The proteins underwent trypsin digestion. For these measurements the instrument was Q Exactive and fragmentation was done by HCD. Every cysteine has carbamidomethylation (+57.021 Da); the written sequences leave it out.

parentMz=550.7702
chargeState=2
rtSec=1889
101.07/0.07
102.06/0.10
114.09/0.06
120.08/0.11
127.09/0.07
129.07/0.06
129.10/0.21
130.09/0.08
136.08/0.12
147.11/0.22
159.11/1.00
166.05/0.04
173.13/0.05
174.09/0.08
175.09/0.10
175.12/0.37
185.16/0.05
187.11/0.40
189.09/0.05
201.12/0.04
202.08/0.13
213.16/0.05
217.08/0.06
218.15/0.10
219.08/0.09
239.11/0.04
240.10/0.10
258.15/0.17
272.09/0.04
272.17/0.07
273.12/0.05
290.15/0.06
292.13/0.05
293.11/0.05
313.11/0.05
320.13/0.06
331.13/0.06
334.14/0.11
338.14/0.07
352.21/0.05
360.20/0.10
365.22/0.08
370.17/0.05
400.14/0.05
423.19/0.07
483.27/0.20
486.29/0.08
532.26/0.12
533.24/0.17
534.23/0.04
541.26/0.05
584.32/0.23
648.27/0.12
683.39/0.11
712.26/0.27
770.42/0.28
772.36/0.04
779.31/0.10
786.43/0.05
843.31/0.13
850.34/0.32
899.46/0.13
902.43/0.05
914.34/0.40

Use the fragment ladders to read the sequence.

Precursor m/z = 550.7702, charge = 2+, neutral mass = 1099.526 Da.

y series, read from the C-terminus, starting from water plus a proton (19.018):
y1 175.12: +156.10 = R
y2 272.17: +97.05 = P
y4 483.27: +211.10 = tentatively N + P, order unknown
y5 584.32: +101.05 = T
y6 683.39: +99.07 = V
y7 770.42: +87.03 = S
y8 899.46: +129.04 = E
Subtract the last y ion from the whole peptide (MH+): 201.07 = tentatively N + S, order unknown

Beginning at a proton (1.007), read the b ions from the N-terminus:
b2 202.08: +201.07 = tentatively N + S, order unknown
b3 331.13: +129.05 = E

These singly charged ions give only part of the sequence: {201.07}ESVT{211.10}PR.

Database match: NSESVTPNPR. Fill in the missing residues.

- NS: calculated 201.075, observed 201.07
- PN: calculated 211.096, observed 211.10
The peptide's calculated mass is 1099.526 Da.

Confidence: confident, 99%
Ions assigned: imm. E 102.06 | a2 174.09 | y1 175.12 | b2 202.08 | y2 272.17 | b3-18 313.11 | b3 331.13 | b4-18 400.14 | y4 483.27 | y5 584.32 | y6 683.39 | y7 770.42 | y8 899.46